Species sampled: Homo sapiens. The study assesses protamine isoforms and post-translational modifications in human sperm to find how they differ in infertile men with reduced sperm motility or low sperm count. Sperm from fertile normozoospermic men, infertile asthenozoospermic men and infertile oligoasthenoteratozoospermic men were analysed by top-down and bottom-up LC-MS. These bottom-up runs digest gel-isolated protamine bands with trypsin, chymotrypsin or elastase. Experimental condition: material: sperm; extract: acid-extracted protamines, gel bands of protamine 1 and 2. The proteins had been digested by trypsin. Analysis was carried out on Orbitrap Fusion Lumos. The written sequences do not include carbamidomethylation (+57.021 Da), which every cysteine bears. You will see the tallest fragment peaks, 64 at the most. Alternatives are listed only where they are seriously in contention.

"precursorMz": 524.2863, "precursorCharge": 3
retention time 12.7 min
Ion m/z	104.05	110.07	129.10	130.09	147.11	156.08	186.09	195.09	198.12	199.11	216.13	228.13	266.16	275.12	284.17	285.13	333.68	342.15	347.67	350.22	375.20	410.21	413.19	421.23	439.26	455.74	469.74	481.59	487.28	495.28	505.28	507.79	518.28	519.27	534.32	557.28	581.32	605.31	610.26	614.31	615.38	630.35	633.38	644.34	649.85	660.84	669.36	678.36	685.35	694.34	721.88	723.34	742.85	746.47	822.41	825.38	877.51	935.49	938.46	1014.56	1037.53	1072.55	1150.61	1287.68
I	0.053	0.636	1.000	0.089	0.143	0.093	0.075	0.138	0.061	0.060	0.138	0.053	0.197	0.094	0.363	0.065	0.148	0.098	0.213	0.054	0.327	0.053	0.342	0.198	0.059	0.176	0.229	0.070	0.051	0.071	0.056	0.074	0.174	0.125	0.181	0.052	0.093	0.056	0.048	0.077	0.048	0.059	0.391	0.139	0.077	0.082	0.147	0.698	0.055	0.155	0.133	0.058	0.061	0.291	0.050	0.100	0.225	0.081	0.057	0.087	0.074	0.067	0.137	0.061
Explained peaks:
104.05,imm M
110.07,imm H
129.10,y1-H2O
130.09,y1-NH3
147.11,y1
195.09,int(GH)
198.12,b2-H2O
199.11,b2-NH3
216.13,b2
266.16,y2-H2O
275.12,int(HH)
284.17,y2
285.13,int(HF)
342.15,int(GHF)
347.67,b6^2+
350.22,int(VIH)
410.21,b4
413.19,b7^2+
421.23,y3
439.26,y7^2+
469.74,b8^2+
487.28,int(VIHH)
495.28,y12^3+
507.79,y8^2+
518.28,precursor-H2O^3+
519.27,b9^2+
534.32,y4
557.28,b5
581.32,y9^2+
633.38,y5
644.34,b11^2+
649.85,y10^2+
678.36,y11^2+
694.34,b6
746.47,y6
825.38,b7
877.51,y7
938.46,b8
1014.56,y8
1037.53,b9
1150.61,b10
1287.68,b11
Candidate: SKGHFHMIVIHHK (98%)
PTMs: none
Formula: C72H111N23O15S
Precursor error: +1.3 ppm
Share of listed intensity explained: 79%
From protein: Semenogelin-2 (SEMG2, Q02383)
Location: 119-131
Taxon: Homo sapiens
Residues the ladder does not order: none